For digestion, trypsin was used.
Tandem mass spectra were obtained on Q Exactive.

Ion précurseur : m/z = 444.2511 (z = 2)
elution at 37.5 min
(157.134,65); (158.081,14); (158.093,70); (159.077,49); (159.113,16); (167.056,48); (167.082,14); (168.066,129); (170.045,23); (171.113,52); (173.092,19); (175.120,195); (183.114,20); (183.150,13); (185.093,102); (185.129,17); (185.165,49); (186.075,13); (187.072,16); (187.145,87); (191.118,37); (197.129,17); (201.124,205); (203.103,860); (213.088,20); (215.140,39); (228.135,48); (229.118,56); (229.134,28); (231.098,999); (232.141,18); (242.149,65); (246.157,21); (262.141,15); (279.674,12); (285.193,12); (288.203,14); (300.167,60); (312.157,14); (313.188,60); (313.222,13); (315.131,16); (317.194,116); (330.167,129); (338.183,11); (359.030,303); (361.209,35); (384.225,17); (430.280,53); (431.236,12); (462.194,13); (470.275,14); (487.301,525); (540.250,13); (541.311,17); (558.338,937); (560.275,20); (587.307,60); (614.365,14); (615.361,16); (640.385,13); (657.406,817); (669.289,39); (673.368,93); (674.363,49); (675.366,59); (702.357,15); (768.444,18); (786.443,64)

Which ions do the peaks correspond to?
175.120 y1 +R; 246.157 y2 +A; 317.194 y3 +A; 430.280 y4 +L; 487.301 y5 +G; 558.338 y6 +A; 279.674 y6++; 657.406 y7 +V; 786.443 y8 +E; 231.098 b2 +TE; 330.167 b3 +V; 158.093 y1-NH3; 300.167 y3-NH3; 470.275 y5-NH3; 541.311 y6-NH3; 640.385 y7-NH3; 768.444 y8-H2O; 213.088 b2-H2O; 312.157 b3-H2O; 203.103 a2; 157.134 internal LA-CO; 171.113 internal VA; 185.129 internal LA; 201.124 internal EV-CO; 228.135 internal VAG; 229.118 internal EV; 242.149 internal AGL; 313.188 internal AGLA

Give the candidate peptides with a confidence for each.
- TEVAGLAAR 0.99

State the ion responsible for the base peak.
That's b2 at m/z 231.098, in other words the first 2 residues (TE), charge 1+.

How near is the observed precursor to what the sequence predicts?
That is an error of +0.5 ppm, since the calculated m/z is 444.2509.